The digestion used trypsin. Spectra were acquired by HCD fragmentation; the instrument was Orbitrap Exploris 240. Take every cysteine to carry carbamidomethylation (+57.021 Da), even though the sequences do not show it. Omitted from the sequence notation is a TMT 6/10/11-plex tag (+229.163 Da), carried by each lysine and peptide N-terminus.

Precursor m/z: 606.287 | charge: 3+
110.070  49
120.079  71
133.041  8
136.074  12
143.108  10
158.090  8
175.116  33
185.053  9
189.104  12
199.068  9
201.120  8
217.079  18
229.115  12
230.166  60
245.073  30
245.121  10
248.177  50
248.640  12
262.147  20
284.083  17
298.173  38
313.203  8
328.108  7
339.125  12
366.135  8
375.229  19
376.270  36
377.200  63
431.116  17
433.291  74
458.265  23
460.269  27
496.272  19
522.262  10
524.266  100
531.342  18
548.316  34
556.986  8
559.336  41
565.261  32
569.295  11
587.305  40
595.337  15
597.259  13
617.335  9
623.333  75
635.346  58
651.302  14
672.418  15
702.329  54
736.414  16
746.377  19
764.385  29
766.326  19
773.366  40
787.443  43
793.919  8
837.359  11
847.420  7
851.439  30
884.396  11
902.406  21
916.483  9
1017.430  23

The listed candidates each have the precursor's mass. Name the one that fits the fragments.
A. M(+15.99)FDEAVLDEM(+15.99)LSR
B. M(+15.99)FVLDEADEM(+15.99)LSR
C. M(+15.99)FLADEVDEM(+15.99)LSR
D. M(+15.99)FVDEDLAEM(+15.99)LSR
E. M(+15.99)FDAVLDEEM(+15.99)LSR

Select B (M(+15.99)FVLDEADEM(+15.99)LSR). The counts of b and y ions that match are 8 for A, 11 for B, 8 for C, 8 for D and 7 for E.

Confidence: 0.99
What each peak is:
* 175.12 = y1
* 262.15 = y2
* 375.23 = y3
* 522.26 = y4
* 651.30 = y5
* 766.33 = y6
* 837.36 = y7
* 377.20 = b1
* 524.27 = b2
* 623.33 = b3
* 736.41 = b4
* 851.44 = b5
* 158.09 = y1-NH3
* 245.12 = y2-NH3
* 458.27 = y4-CH4SO
* 587.31 = y5-CH4SO
* 702.33 = y6-CH4SO
* 773.37 = y7-CH4SO
* 902.41 = y8-CH4SO
* 1017.43 = y9-CH4SO
* 460.27 = b2-CH4SO
* 559.34 = b3-CH4SO
* 672.42 = b4-CH4SO
* 787.44 = b5-CH4SO
* 916.48 = b6-CH4SO
* 496.27 = a2
* 595.34 = a3
* 120.08 = F immonium
* 230.17 = whole tag